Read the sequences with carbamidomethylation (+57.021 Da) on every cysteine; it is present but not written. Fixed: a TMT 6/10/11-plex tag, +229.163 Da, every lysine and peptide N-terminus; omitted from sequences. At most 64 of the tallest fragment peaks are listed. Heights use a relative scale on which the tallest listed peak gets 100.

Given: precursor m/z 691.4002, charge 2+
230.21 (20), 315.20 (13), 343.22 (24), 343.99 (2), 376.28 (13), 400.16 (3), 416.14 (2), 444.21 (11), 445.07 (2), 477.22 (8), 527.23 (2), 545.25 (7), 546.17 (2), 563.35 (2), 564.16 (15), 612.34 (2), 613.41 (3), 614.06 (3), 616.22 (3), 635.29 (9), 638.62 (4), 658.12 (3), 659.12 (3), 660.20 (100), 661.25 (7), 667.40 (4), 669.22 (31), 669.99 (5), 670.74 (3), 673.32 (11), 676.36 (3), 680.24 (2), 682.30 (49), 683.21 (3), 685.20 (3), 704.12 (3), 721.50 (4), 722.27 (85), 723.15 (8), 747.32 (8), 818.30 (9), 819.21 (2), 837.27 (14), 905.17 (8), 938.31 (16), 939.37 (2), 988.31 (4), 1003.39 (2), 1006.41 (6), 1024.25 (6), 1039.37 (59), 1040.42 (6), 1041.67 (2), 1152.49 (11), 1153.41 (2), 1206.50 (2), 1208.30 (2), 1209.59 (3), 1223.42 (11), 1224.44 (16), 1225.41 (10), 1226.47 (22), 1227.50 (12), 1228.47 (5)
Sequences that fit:
#1 ITTDSASTK | 0.99
Modifications: only the fixed ones; Molecular formula: C53[13C]8H106N12[15N]2O21; Calculated monoisotopic mass: 1380.7866 Da; Share of listed intensity explained: 67%; Backbone bonds with an ion: 8 of 8; Source protein: Pleckstrin homology domain containing, family A member 5 (Plekha5, E9Q6H8); Protein's organism: Mus musculus; Measured neutral mass: 1380.786 Da
Fragment ions: 315.20 [a1], 343.22 [b1], 376.28 [y1], 416.14 [a2], 444.21 [b2], 445.07 [b2 13C], 477.22 [y2], 527.23 [b3-H2O], 545.25 [b3], 564.16 [y3], 635.29 [y4], 660.20 [b4], 661.25 [b4 13C], 682.30 [parent-H2O++], 722.27 [y5], 723.15 [y5 13C], 747.32 [b5], 818.30 [b6], 837.27 [y6], 938.31 [y7], 939.37 [y7 13C], 988.31 [b8-H2O], 1006.41 [b8], 1039.37 [y8], 1040.42 [y8 13C]

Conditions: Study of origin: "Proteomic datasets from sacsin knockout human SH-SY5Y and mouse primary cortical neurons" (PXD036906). Sample source (organism): Mus musculus. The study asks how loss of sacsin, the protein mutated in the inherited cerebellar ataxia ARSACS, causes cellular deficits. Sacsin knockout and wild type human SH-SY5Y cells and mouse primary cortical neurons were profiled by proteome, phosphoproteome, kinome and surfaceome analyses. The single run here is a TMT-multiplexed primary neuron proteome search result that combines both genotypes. Protein digestion was performed with trypsin. Precursor fragmentation: CID. Fragment m/z values are accurate only to about 0.5.